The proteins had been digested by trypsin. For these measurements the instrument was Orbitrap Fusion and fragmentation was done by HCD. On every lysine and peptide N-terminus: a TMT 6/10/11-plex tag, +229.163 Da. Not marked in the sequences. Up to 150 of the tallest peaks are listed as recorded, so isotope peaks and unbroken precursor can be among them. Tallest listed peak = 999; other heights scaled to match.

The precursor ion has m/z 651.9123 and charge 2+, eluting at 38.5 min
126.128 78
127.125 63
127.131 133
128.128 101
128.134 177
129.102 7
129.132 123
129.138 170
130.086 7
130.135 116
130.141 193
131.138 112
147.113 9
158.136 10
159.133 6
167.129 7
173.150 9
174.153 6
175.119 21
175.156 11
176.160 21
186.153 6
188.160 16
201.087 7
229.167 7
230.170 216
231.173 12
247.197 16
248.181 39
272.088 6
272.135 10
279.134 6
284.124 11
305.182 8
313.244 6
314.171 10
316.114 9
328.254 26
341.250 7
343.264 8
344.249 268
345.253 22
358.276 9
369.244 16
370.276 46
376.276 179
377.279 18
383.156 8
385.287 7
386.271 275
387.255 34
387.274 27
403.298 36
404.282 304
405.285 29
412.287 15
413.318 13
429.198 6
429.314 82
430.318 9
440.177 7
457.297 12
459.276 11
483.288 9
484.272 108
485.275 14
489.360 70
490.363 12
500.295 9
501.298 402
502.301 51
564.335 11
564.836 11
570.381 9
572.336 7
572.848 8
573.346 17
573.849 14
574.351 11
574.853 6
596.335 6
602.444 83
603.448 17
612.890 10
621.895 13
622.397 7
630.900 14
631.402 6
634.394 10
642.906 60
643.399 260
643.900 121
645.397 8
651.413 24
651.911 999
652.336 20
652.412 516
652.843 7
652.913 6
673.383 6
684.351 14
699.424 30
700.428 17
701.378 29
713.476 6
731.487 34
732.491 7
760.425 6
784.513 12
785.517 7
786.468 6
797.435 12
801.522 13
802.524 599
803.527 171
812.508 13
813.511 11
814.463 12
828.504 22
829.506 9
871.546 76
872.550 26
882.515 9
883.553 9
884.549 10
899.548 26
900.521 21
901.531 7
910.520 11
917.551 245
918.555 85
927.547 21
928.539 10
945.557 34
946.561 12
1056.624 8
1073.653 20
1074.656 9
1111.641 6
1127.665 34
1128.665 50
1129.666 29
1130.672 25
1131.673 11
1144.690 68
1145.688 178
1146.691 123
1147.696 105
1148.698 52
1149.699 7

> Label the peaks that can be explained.
376.276 = y1+, 489.360 = y2+, 602.444 = y3+, 731.487 = y4+, 802.524 = y5+, 917.551 = y6+, 459.276 = y6++, 386.271 = b1+, 501.298 = b2+, 572.336 = b3+, 701.378 = b4+, 814.463 = b5+, 927.547 = b6+, 713.476 = y4-H2O+, 784.513 = y5-H2O+, 899.548 = y6-H2O+, 900.521 = y6-NH3+, 483.288 = b2-H2O+, 484.272 = b2-NH3+, 684.351 = b4-NH3+, 797.435 = b5-NH3+, 910.520 = b6-NH3+, 358.276 = a1+, 673.383 = a4+, 786.468 = a5+, 642.906 = p-H2O++, 643.399 = p-NH3++, 651.911 = p++, 201.087 = int(AE), 314.171 = int(AEL), 316.114 = int(DAE), 429.198 = int(DAEL), 230.170 = intact tag, 126.128 = reporter ion, 127.125 = reporter ion, 127.131 = reporter ion, 128.128 = reporter ion, 128.134 = reporter ion, 129.132 = reporter ion, 129.138 = reporter ion, 130.135 = reporter ion, 130.141 = reporter ion, 131.138 = reporter ion, 231.173 = intact tag iso1, 377.279 = y1+ iso1, 387.274 = b1+ iso1, 485.275 = b2-NH3+ iso1, 490.363 = y2+ iso1, 502.301 = b2+ iso1, 603.448 = y3+ iso1, 643.900 = p-NH3++ iso1, 652.412 = p++ iso1, 652.913 = p++ iso2, 732.491 = y4+ iso1, 785.517 = y5-H2O+ iso1, 803.527 = y5+ iso1, 901.531 = y6-NH3+ iso1, 918.555 = y6+ iso1

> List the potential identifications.
RDAELLK [99%]

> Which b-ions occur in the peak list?
b1, b2, b3, b4, b5 and b6.

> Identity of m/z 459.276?
m/z 459.276 is y6++: the last 6 residues (DAELLK), charge 2+.

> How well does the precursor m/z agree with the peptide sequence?
The m/z should be 651.9109 in theory, so the error is +2.1 ppm.